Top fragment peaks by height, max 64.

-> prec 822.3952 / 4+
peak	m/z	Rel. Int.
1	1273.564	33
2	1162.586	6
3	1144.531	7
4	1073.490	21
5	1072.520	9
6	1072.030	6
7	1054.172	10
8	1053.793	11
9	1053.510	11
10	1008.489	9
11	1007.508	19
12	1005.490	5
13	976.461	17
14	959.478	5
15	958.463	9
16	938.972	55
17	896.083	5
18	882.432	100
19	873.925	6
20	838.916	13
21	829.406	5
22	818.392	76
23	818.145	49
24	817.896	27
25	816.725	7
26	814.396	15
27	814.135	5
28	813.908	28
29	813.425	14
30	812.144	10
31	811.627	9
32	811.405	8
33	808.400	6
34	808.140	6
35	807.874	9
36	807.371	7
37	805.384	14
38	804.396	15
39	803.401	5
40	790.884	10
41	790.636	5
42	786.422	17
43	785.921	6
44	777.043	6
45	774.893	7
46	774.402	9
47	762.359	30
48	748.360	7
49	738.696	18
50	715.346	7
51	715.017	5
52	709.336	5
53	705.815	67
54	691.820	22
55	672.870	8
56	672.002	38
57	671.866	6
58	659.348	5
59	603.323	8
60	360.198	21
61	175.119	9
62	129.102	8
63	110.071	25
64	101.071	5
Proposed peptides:
* GAGSTGRLEEDAEHISETERISASAEKDANR - 99%
Theoretical neutral mass: 3285.5458 Da; Intensity explained: 71%; Bond coverage: 18 of 30; Protein match: Ribonuclease R (rnr, B2UQL2); Protein's organism: Akkermansia muciniphila; Precursor neutral mass: 3285.552 Da
Peak identities: 175.119: y1+; 360.198: y3+; 603.323: y5+; 803.401: y7+; 659.348: y12++; 774.402: y14++; 838.916: y15++; 882.432: y16++; 938.972: y17++; 1007.508: y18++; 672.002: y18+++; 1072.030: y19++; 715.017: y19+++; 738.696: y20+++; 777.043: y21+++; 1005.490: y27+++; 1053.510: y29+++; 808.140: y30++++; 829.406: b9+; 958.463: b10+; 1073.490: b11+; 1144.531: b12+; 1273.564: b13+; 705.815: b14++; 762.359: b15++; 709.336: b20+++; 976.461: b28+++; 715.346: y6-NH3+; 873.925: y16-NH3++; 811.405: b9-H2O+; 101.071: a2+; 817.896: parent-H2O++++; 818.145: parent-NH3++++; 110.071: immonium H; 818.392: parent-NH3++++ M+1

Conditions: The sample was prepared from Akkermansia muciniphila ATCC BAA-835. Peptides were produced with trypsin as the protease. Fragmentation was carried out by HCD, with Orbitrap Exploris 480 as the instrument.